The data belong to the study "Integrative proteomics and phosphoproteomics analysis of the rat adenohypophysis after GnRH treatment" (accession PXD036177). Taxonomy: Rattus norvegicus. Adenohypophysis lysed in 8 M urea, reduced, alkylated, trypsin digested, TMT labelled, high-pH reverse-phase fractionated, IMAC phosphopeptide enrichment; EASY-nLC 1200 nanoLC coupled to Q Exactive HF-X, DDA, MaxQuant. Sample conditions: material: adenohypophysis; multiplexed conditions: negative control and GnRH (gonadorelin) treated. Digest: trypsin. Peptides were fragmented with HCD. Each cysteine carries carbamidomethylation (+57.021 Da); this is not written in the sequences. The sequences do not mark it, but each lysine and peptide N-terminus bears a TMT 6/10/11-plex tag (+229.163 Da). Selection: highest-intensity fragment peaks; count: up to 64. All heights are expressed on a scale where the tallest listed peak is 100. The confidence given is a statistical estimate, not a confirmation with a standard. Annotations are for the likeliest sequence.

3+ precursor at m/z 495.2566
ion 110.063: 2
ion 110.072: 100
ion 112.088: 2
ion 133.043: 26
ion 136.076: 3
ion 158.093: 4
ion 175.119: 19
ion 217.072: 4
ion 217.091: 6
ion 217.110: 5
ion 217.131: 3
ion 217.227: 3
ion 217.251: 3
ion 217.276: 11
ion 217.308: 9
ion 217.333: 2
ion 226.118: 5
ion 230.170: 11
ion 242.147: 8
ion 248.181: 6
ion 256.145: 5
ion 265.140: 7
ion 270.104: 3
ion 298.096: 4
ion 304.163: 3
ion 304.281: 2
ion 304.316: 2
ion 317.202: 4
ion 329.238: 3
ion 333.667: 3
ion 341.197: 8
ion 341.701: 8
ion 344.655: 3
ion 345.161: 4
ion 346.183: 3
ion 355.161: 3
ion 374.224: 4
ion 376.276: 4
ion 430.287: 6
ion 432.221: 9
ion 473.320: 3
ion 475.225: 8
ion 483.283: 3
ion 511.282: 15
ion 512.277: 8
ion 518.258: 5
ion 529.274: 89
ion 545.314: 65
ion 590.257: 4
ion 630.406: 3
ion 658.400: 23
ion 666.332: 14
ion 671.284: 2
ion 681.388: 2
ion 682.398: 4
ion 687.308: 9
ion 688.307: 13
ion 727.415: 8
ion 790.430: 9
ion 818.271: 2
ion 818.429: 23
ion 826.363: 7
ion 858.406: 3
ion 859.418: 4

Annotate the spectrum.
175.119 y1 +R, 304.163 y2 +E, 432.221 y3 +Q, 529.274 y4 +P, 265.140 y4 2+, 666.332 y5 +H, 333.667 y5 2+, 826.363 y6 +C, 317.202 b1 +S, 430.287 b2 +L, 545.314 b3 +D, 658.400 b4 +I, 818.429 b5 +C, 158.093 y1-NH3, 630.406 a4, 790.430 a5, 226.118 int PQ, 270.104 int CH-CO, 298.096 int CH, 355.161 int PQE, 110.072 imm(H), 112.088 imm(R-NH3), 133.043 imm(C(cam)), 230.170 cleaved tag

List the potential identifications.
SLDICHPQER (0.99)
Likely also present: SGHLGLPDEGNR (3+, m/z 494.26): 346.183 y3, 374.224 b2, 475.225 y4, 511.282 b3, 590.257 y5, 681.388 b5, 687.308 y6